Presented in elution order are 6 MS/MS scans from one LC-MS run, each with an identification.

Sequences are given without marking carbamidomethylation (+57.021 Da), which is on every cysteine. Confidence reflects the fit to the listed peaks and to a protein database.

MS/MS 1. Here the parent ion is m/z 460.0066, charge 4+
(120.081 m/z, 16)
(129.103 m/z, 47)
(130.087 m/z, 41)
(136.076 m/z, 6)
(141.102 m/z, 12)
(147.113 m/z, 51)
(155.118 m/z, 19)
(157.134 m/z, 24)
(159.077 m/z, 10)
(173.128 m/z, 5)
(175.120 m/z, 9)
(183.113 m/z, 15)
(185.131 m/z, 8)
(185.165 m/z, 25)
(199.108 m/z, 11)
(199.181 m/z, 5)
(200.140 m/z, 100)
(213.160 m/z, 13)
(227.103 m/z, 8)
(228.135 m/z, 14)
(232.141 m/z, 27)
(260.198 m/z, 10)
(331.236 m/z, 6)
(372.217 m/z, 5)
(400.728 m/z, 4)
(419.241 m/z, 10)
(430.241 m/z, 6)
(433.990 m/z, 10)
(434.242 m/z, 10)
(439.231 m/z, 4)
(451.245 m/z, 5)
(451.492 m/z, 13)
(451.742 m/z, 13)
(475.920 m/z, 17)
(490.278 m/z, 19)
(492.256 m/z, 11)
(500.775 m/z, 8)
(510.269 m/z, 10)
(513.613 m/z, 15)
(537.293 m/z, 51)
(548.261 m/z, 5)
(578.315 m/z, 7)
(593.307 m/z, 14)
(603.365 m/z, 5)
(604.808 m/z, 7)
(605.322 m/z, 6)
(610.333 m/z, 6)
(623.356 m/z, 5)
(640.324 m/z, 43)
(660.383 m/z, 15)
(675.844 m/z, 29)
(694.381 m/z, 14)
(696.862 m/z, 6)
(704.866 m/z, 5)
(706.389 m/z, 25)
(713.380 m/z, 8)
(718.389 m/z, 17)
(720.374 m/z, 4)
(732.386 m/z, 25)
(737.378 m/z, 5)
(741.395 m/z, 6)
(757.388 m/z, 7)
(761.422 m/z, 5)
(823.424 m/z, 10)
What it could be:
  NIAIGRPDEATRPDALK (99%)
Mods: none
Observed mass: 1835.997 Da
Order not shown by the fragments: N1-I2, G5-D8, E9-D14
Peak labels:
147.113,y1 +K
260.198,y2 +L
331.236,y3 +A
500.775,y9++
713.380,y13++
475.920,y13+++
513.613,y14+++ +I
537.293,y15+++ +A
228.135,b2 +NI
129.103,y1-H2O
130.087,y1-NH3
492.256,y9-NH3++
704.866,y13-NH3++
510.269,b10-H2O++
200.140,a2

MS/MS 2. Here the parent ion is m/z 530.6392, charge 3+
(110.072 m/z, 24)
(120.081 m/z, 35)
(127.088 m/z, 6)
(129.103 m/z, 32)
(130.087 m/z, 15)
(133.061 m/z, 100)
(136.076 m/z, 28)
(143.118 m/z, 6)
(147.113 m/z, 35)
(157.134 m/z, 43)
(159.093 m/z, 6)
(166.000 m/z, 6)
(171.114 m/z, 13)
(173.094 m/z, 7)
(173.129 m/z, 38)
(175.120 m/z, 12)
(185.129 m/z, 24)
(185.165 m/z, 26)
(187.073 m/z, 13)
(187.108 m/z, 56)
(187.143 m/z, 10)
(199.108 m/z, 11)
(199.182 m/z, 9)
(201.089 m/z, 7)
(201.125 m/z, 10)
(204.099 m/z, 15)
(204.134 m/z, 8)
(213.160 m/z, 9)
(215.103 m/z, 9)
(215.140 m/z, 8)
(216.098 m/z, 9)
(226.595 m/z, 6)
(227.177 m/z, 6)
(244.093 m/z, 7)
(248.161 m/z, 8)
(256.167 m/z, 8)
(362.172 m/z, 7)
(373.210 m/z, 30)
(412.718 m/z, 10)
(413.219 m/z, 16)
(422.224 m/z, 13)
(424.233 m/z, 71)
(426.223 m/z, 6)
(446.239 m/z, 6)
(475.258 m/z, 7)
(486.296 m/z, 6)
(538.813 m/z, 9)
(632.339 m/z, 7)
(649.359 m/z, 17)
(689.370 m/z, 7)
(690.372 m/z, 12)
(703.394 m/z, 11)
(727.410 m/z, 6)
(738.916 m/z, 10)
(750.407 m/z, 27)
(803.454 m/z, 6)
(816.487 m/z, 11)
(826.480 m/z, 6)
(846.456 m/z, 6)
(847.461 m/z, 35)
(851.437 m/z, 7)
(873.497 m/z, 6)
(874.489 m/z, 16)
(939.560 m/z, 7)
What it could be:
  LADTLHLVHAVSSVK (99%)
Mods: none
Observed mass: 1588.896 Da
Order not shown by the fragments: D3-L5, H9-V14
Peak labels:
147.113,y1 +K
727.410,y7
826.480,y8 +V
939.560,y9 +L
538.813,y10++ +H
703.394,y13++ +DTL
738.916,y14++ +A
185.129,b2 +LA
129.103,y1-H2O
130.087,y1-NH3
157.134,a2
110.072,imm(H)
Another precursor seems to contribute: DVPTYLPEK (2+, m/z 531.28): b2 215.103, y3 373.210, y4 486.296, y5 649.359, y6 750.407, y7 847.461

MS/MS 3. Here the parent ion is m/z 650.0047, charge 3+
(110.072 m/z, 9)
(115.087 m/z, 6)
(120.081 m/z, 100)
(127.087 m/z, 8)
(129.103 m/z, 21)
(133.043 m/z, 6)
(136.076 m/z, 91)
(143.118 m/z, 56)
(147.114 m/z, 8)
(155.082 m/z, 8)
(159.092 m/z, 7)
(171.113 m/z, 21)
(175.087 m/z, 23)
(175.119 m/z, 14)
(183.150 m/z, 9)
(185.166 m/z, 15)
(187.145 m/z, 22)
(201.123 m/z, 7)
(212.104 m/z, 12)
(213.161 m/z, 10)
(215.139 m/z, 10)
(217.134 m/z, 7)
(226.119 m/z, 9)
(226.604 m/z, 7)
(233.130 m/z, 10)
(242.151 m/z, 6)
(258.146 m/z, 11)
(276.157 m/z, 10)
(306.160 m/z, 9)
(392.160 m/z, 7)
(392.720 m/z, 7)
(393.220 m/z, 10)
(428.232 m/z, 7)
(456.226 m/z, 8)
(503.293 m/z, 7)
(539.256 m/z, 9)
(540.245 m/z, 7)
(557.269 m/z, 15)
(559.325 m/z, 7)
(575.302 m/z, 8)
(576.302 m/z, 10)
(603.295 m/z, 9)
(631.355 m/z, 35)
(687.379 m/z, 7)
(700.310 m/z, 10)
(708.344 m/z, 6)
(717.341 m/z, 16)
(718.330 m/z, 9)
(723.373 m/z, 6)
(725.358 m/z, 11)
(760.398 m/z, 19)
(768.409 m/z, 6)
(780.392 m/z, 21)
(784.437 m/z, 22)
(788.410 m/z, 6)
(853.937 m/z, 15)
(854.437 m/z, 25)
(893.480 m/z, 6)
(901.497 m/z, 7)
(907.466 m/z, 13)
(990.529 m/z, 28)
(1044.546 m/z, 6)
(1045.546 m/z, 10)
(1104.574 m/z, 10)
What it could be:
  VLLNICQEAFEGASQLR (90%)
Mods: only the fixed ones
Observed mass: 1946.992 Da
Order not shown by the fragments: V1-L2, L3-A9, G12-A13, S14-L16
Peak labels:
175.119,y1 +R
503.293,y4 +SQL
631.355,y6 +GA
760.398,y7 +E
907.466,y8 +F
213.161,b2 +VL
185.166,a2
120.081,imm(F)
133.043,imm(C(cam))
Another precursor seems to contribute: FHSLVGFLPYPQLSPSR (3+, m/z 649.02): y5 559.325, y6 687.379, y7 784.437, b7 788.410, b8 901.497, y9 1044.546

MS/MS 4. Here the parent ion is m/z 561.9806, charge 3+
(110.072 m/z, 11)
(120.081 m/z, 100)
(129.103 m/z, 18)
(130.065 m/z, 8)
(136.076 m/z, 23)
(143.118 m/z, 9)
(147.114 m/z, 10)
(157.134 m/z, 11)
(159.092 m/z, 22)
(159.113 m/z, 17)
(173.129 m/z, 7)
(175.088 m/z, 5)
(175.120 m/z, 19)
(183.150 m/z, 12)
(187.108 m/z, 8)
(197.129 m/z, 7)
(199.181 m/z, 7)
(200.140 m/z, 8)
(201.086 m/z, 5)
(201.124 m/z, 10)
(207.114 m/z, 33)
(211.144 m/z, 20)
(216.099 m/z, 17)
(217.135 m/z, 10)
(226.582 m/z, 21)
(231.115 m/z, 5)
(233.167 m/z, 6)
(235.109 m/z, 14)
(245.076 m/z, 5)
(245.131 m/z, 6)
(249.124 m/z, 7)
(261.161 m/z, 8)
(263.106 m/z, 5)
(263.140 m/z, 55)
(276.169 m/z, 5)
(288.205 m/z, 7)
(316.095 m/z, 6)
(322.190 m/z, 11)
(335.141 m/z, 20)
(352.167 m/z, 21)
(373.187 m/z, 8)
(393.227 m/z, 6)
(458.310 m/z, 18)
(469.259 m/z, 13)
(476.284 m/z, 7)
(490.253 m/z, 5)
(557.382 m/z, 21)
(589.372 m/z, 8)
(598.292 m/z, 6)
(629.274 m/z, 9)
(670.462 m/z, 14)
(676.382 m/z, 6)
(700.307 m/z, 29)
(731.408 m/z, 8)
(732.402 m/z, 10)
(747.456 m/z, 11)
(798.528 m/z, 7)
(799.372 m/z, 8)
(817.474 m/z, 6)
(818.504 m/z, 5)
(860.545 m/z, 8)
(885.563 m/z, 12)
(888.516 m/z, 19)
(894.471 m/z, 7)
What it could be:
  HESAFGAVSQLVAVLR (99%)
Mods: none
Observed mass: 1682.920 Da
Order not shown by the fragments: H1-G6, A13-V14
Peak labels:
175.120,y1 +R
288.205,y2 +L
458.310,y4 +AV
557.382,y5 +V
670.462,y6 +L
798.528,y7 +Q
885.563,y8 +S
629.274,b6
700.307,b7 +A
799.372,b8 +V
110.072,imm(H)
120.081,imm(F)

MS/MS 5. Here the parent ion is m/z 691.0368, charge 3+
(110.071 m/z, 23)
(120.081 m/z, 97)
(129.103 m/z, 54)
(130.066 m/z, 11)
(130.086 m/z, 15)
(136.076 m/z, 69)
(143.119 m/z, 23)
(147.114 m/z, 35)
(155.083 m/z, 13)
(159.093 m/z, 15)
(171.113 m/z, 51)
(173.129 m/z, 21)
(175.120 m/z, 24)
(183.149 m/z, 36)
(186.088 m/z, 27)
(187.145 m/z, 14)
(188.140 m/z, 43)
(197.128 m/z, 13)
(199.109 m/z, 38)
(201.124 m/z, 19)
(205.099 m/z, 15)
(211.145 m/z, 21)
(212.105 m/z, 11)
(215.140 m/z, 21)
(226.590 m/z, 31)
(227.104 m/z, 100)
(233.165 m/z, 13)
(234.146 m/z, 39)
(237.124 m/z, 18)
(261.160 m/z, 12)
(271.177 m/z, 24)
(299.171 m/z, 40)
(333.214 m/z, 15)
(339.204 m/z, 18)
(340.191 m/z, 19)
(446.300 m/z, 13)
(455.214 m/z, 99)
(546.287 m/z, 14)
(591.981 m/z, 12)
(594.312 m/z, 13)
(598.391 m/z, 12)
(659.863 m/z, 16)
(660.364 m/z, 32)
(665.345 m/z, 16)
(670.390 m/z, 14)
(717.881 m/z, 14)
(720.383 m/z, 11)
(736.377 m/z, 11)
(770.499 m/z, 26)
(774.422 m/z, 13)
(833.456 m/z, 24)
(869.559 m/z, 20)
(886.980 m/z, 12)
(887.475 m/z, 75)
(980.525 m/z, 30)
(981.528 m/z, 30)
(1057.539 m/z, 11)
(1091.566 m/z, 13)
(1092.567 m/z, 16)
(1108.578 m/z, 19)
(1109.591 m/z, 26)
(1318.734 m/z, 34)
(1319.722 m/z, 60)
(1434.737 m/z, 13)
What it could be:
  LGQPELDPIQFYSHLVSK (99%)
Mods: none
Observed mass: 2070.089 Da
Order not shown by the fragments: L1-G2, P4-D7, P8-I9, S13-H14
Peak labels:
147.114,y1 +K
234.146,y2 +S
333.214,y3 +V
446.300,y4 +L
670.390,y6 +SH
833.456,y7 +Y
980.525,y8 +F
1108.578,y9 +Q
1318.734,y11 +PI
659.863,y11++
886.980,y15++
171.113,b2 +LG
299.171,b3 +Q
1091.566,b10
129.103,y1-H2O
130.086,y1-NH3
215.140,y4-NH3++
546.287,y9-NH3++
143.119,a2
271.177,a3
339.204,internal PIQ
340.191,internal PEL
455.214,internal PELD
110.071,imm(H)
120.081,imm(F)
136.076,imm(Y)
981.528,y8 isotope
1092.567,b10 isotope

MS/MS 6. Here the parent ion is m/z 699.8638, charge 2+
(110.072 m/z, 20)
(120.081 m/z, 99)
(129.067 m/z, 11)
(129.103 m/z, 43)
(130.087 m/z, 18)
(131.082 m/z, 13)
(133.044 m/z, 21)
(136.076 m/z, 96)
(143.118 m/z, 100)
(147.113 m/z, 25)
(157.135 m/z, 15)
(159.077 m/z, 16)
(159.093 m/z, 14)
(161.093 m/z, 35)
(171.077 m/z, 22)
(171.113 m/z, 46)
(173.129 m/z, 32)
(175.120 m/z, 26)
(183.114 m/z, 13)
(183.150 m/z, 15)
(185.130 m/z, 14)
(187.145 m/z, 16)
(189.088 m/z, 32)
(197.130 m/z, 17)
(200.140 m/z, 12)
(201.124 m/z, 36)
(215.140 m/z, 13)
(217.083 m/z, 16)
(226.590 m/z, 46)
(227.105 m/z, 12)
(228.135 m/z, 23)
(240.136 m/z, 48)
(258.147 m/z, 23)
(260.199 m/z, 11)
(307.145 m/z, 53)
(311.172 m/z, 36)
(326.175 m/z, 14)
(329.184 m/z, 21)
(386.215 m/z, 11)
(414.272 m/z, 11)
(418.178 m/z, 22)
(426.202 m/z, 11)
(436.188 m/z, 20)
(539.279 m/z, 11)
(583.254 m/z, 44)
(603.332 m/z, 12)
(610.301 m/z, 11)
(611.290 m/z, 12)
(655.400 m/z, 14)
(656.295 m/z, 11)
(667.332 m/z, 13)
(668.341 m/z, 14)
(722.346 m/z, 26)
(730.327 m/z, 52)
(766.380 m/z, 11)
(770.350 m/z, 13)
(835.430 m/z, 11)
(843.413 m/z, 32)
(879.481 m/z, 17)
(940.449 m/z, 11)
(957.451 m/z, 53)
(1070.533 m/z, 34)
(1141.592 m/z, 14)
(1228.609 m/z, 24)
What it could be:
  GLSALNLFFECK (99%)
Mods: only the fixed ones
Observed mass: 1397.713 Da
Order not shown by the fragments: G1-L2
Peak labels:
147.113,y1 +K
307.145,y2 +C
436.188,y3 +E
583.254,y4 +F
730.327,y5 +F
843.413,y6 +L
957.451,y7 +N
1070.533,y8 +L
1141.592,y9 +A
1228.609,y10 +S
171.113,b2 +GL
258.147,b3 +S
329.184,b4 +A
129.103,y1-H2O
130.087,y1-NH3
418.178,y3-H2O
240.136,b3-H2O
311.172,b4-H2O
539.279,b6-NH3
143.118,a2
131.082,internal SA-CO
157.135,internal AL-CO
159.077,internal SA
173.129,internal LS-CO
183.114,internal LS-H2O
185.130,internal AL
200.140,internal LN-CO
201.124,internal LS
228.135,internal LN
120.081,imm(F)
133.044,imm(C(cam))

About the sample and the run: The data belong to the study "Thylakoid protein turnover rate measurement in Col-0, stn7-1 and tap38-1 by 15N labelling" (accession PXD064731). Organism(s): Arabidopsis thaliana. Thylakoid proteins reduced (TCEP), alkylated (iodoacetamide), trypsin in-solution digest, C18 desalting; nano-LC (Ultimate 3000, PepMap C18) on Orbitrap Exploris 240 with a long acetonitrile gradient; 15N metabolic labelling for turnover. Conditions of this sample: strain: Col-0; genotype: wild type; treatment: 15N metabolic labelling. Proteins were cut into peptides with trypsin. Mass spectrometer: Orbitrap Exploris 240. Fragmentation method: HCD.